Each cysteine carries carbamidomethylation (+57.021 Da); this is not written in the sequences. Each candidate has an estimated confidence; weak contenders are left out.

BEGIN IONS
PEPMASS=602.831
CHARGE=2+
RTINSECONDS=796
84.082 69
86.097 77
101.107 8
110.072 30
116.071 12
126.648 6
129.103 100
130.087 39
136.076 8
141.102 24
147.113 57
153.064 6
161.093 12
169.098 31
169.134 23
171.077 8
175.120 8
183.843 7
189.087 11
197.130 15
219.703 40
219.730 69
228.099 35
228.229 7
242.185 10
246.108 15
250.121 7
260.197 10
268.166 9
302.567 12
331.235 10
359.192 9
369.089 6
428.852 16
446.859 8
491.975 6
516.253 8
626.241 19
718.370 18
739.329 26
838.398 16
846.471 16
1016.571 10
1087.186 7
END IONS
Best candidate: STGLKNASDALK, probability 99%
Modifications: none | Theoretical neutral mass: 1203.6459 Da | Share of listed intensity explained: 55% | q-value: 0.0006 | From protein: Small ribosomal subunit protein eS1B (RPS1B, P23248) | Precursor neutral mass: 1203.647 Da | Stretches of unproven order: S1-T2, N6-D9
Labelled peaks:
| m/z | ion |
|---|---|
| 84.082 | imm. K-NH3 |
| 86.097 | imm. L/I |
| 101.107 | imm. K |
| 129.103 | y1-H2O |
| 130.087 | y1-NH3 |
| 147.113 | y1 |
| 161.093 | a2 |
| 171.077 | b2-H2O |
| 189.087 | b2 |
| 228.099 | b3-H2O |
| 242.185 | y2-H2O |
| 246.108 | b3 |
| 260.197 | y2 |
| 331.235 | y3 |
| 359.192 | b4 |
| 718.370 | y7 |
| 846.471 | y8 |
| 1016.571 | y10 |

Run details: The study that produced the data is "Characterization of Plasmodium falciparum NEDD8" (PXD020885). The sample under study is from Saccharomyces cerevisiae. The sample: strain: BY4741; material: anti-HA immunoprecipitate of cell lysate; genotype: rub1 deletion expressing HA-tagged yeast Rub1; treatment: anti-HA immunoprecipitation; medium: YPD; extract: in-gel tryptic digest. Protease: trypsin. Tandem mass spectra were obtained on Q Exactive HF by means of HCD fragmentation.